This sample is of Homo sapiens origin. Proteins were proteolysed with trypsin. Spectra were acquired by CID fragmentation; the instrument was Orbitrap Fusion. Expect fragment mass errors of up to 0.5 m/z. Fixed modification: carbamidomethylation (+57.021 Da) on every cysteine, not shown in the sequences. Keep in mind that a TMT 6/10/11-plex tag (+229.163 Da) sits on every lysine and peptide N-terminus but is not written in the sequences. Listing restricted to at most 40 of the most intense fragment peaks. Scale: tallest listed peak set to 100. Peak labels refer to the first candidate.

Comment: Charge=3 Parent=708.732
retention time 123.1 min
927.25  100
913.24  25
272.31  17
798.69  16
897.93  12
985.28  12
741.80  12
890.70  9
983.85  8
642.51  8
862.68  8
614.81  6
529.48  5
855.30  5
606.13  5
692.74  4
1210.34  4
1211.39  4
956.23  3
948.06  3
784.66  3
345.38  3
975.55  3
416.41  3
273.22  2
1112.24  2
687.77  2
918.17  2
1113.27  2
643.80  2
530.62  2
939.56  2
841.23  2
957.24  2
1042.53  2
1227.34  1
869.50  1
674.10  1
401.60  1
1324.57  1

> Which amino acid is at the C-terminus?
R = arginine.

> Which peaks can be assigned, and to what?
272.31: y2 +PR; 614.81: y11^2; 692.74: y13^2 +GV; 855.30: y16^2 +LLV; 890.70: y17^2 +A; 345.38: b1 +D; 416.41: b2 +A; 529.48: b3 +L; 642.51: b4 +L; 798.69: b6 +VG; 862.68: b15^2; 927.25: b16^2 +E; 975.55: b17^2 +P; 741.80: b5 or y14^2; 530.62: b3 isotope

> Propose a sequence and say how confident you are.
DALLVGVPAGSNPFREPR
ID confidence: 0.99

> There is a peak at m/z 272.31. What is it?
Assignment for m/z 272.31: y2, i.e. the last 2 residues (PR), charge 1+.

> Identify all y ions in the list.
y2, y11, y13, y16 and y17.